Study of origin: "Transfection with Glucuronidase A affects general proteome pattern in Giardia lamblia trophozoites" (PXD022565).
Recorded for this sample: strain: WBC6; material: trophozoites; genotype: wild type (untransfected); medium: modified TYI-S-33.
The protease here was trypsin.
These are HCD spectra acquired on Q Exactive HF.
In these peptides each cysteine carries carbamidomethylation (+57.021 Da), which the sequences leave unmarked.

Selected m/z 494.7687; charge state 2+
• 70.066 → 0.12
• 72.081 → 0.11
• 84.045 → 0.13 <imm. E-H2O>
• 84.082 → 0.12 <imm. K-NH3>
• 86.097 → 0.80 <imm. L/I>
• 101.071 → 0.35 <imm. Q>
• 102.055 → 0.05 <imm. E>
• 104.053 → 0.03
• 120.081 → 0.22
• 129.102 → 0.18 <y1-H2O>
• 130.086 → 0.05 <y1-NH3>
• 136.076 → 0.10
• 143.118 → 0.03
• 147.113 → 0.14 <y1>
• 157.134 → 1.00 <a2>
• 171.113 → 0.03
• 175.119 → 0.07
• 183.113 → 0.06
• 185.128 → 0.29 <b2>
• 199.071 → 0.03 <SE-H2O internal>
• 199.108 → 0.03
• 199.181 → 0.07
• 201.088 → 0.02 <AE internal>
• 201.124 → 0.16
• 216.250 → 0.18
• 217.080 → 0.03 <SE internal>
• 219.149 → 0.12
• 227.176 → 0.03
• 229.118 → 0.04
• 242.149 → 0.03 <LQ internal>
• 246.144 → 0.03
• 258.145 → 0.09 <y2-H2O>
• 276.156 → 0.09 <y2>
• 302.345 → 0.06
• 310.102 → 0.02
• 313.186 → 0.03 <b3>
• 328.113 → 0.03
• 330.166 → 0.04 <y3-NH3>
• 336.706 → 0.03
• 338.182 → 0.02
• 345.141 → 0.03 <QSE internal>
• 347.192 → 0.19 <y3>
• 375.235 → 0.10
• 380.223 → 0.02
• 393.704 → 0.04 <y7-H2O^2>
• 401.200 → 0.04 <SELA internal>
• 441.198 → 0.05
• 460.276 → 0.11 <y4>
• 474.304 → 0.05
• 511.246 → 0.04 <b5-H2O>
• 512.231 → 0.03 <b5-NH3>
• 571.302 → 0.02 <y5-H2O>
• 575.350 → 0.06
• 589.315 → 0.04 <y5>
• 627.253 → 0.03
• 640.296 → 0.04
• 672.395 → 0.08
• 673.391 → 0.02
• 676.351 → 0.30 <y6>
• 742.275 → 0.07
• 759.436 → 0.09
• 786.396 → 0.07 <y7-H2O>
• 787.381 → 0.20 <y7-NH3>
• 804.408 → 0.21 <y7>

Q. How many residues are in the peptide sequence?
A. Number of residues: 9.

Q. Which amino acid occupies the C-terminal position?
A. K, lysine.

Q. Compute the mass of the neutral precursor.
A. M = (m/z − 1.00728) × 2 = 987.523 Da.

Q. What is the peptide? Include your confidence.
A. ALQSELAEK
Certainty: very high, 99%
Not ruled out: -
Likely interfering peptide: EVSPTVVTR (2+), giving 175.119: y1; 229.118: b2; 375.235: y3; 474.304: y4; 575.350: y5; 759.436: y7